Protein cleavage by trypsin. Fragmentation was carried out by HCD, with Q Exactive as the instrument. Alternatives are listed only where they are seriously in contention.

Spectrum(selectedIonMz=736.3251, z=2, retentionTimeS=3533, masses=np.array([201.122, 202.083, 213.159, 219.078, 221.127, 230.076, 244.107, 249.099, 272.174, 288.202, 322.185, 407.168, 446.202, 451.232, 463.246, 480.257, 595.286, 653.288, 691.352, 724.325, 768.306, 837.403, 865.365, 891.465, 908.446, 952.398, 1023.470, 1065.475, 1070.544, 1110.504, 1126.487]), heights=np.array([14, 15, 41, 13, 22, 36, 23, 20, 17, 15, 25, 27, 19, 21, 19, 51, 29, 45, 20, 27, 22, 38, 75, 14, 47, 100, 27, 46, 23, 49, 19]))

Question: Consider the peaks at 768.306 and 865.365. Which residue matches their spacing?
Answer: Gap 97.059: proline (P), residue mass 97.053.

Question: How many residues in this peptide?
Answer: A total of 12 residues.

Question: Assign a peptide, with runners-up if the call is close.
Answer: YGWISPDSDEFR
Probability correct: 99%
Not ruled out: none in contention

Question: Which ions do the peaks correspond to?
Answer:
ion	m/z
y2	322.185
y3	451.232
y5	653.288
y6	768.306
y7	865.365
y8	952.398
y9	1065.475
b3	407.168